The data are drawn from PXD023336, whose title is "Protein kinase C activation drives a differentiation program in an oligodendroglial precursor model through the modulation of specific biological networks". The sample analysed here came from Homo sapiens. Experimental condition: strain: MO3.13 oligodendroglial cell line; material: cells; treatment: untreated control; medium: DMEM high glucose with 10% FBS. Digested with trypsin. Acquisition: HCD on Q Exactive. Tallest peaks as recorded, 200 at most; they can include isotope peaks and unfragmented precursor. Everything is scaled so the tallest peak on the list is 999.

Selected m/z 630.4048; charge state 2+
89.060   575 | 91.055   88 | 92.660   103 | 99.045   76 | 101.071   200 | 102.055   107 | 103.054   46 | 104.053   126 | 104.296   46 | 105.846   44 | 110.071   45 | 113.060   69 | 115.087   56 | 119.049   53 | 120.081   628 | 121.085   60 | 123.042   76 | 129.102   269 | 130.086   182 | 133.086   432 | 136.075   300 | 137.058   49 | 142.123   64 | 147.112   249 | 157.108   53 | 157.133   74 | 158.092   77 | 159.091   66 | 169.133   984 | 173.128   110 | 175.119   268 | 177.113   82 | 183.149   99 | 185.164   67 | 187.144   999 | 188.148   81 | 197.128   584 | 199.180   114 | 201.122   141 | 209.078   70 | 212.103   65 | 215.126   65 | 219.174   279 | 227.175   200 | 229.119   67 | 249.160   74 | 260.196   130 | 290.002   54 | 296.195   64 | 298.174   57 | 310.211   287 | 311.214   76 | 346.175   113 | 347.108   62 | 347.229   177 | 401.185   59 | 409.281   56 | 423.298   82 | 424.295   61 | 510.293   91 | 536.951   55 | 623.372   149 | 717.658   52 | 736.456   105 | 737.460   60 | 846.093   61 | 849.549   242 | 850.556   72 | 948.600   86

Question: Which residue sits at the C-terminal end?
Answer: K = lysine.

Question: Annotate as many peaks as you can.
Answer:
- 187.14: a2
- 197.13: b2-H2O
- 136.08: imm(Y)
- 310.21: LPV internal
- 129.10: y1-H2O
- 147.11: y1
- 849.55: y7
- 130.09: y1-NH3
- 347.23: y3
- 623.37: y5
- 260.20: y2
- 736.46: y6
- 510.29: y4
- 948.60: y8
- 423.30: LPVL internal
- 188.15: a2 iso1
- 311.21: LPV internal iso1
- 850.56: y7 iso1
- 737.46: y6 iso1

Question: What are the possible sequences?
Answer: TLPVLLLYSIK
Conf.: near certain, 99%

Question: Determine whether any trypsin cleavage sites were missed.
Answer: Missed cleavages: none.

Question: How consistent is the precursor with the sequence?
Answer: The theoretical m/z is 630.4023, which gives an error of +4.0 ppm.